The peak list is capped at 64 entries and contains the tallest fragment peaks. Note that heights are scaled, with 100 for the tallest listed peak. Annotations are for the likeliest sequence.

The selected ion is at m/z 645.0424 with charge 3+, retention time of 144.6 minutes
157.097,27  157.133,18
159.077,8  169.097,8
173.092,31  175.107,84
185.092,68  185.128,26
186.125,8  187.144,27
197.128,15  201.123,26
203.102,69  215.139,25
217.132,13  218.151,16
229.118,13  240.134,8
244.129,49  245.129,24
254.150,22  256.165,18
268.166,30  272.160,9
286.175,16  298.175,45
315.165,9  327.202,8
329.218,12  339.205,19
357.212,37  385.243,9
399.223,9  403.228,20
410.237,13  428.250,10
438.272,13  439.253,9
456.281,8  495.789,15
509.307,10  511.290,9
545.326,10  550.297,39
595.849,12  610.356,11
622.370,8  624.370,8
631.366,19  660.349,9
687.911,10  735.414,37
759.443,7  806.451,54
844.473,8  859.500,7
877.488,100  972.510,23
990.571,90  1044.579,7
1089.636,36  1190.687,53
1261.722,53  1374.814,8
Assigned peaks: 218.151 = y(2) +AK, 403.228 = y(5) +GGA, 550.297 = y(6) +F, 735.414 = y(7) +K[Carbamidomethyl], 806.451 = y(8) +A, 877.488 = y(9) +A, 439.253 = y(9)²⁺, 990.571 = y(10) +L, 495.789 = y(10)²⁺, 1089.636 = y(11) +V, 545.326 = y(11)²⁺, 1190.687 = y(12) +T, 595.849 = y(12)²⁺, 1261.722 = y(13) +A, 631.366 = y(13)²⁺, 1374.814 = y(14) +I, 687.911 = y(14)²⁺, 203.102 = b(2) +TT, 844.473 = b(9), 201.123 = y(2)-NH3, 272.160 = y(3)-NH3, 185.092 = b(2)-H2O, 298.175 = b(3)-H2O, 399.223 = b(4)-H2O, 175.107 = a(2), 157.133 = internal-AI-CO, 173.092 = internal-TA, 185.128 = internal-AI, 187.144 = internal-TL-CO, 197.128 = internal-TL-H2O, 215.139 = internal-TL, 244.129 = internal-TAA, 256.165 = internal-AAI, 268.166 = internal-LTA-H2O, 286.175 = internal-LTA, 327.202 = internal-AAIA, 357.212 = internal-LTAA, 385.243 = internal-IATV
Top hit: TTLTAAIATVLAAK[Carbamidomethyl]FGGAAK [90%]
Formula: C87H149N23O26; Calculated mass: 1932.1044 Da; Precursor error: +0.5 ppm; Backbone bonds with an ion: 12 of 19; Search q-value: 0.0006; Protein match: Elongation factor Tu (tuf1, Q1LI13); Observed mass: 1932.105 Da

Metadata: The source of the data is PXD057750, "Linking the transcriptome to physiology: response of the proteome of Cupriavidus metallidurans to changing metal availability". The sample derives from Cupriavidus metallidurans CH34. Experimental condition: medium: Tris-buffered mineral salt medium with sodium gluconate. The proteins underwent trypsin digestion. The measurements used Orbitrap Exploris 480 as the mass spectrometer and HCD for fragmentation.